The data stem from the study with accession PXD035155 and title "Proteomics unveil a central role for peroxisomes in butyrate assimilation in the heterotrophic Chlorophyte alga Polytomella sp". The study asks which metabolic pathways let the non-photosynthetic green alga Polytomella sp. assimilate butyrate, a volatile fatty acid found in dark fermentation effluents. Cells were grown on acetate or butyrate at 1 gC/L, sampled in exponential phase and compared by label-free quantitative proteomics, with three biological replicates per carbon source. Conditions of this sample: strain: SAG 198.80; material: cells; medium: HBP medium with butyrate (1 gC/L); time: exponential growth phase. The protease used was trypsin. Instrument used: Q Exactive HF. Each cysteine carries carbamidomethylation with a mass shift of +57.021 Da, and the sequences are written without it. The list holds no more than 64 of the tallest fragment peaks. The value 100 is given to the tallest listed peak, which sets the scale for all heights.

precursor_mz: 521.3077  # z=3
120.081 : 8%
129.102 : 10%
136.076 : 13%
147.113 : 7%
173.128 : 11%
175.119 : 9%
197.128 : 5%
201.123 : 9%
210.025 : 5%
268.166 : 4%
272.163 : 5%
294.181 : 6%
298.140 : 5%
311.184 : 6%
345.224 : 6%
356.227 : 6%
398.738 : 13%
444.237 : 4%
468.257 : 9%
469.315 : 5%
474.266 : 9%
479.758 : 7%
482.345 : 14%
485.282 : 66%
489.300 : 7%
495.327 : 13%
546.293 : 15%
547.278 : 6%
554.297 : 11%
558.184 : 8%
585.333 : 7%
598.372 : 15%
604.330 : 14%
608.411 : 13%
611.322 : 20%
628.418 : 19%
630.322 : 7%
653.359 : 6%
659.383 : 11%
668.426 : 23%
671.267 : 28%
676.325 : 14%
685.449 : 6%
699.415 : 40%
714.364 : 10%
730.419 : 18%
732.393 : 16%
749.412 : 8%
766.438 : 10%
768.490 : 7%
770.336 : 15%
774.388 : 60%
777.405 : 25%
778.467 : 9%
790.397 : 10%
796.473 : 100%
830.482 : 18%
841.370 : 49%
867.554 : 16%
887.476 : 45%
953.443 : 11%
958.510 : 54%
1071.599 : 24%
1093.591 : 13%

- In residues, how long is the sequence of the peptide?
  It contains 14 residues.

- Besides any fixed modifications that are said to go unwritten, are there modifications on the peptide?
  No, none.

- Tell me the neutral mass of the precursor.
  That works out to 1560.901 Da: (m/z − 1.00728) × 3.

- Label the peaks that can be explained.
  796.47: y7; 485.28: y4; 699.42: y6; 598.37: y5; 398.74: y7++; 1093.59: y10; 659.38: y12-NH3++; 766.44: b7; 175.12: y1; 778.47: y7-H2O; 474.27: b9-NH3++; 468.26: y4-NH3; 749.41: b7-NH3; 356.23: b3; 469.32: b4; 298.14: internal-PAE

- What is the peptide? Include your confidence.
  LNKLPAEPTIPNVR
Confidence: high
Apparently also in the isolation window: SGSTGPLAIYHEGLR, charge 3, m/z 519.94; its peaks: 345.22: y3; 611.32: y5; 774.39: y6; 887.48: y7; 958.51: y8; 1071.60: y9